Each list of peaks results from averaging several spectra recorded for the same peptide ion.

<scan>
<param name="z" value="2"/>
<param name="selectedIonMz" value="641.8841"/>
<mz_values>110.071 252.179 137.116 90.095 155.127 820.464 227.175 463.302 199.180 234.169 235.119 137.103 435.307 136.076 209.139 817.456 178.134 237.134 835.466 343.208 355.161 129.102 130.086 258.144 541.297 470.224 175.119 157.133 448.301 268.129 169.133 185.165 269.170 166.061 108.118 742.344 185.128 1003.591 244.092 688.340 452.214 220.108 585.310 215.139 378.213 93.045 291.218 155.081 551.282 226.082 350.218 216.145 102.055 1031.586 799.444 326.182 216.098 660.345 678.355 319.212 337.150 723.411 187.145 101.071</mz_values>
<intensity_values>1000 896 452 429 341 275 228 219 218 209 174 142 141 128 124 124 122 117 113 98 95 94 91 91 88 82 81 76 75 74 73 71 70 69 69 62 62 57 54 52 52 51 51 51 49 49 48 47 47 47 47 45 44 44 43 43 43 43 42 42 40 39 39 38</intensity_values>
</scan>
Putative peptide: LLVHPSTSPVPK[+8.0142], 99%
Modified residues: a heavy SILAC label on K12
Chemical formula: C53[13C]6H99N13[15N]2O16
Monoisotopic mass: 1281.7536 Da
Intensity explained: 61%
Protein: Periplasmic oligopeptide-binding protein OppA (oppA, P23843)
Protein positions: 184-195
Taxon: Escherichia coli
Fragment assignments:
155.127 y1
252.179 y2
448.301 y4
723.411 y7
820.464 y8
227.175 b2
463.302 b4
835.466 b8
1031.586 b10
137.116 y1-H2O
234.169 y2-H2O
817.456 b8-H2O
199.180 a2
435.307 a4
1003.591 a10
209.139 VH-CO internal
235.119 HP internal
237.134 VH internal
350.218 LVH internal
470.224 PSTSP internal
110.071 imm(H)

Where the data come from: The sample was taken from Escherichia coli. The peptide ions were fragmented by HCD.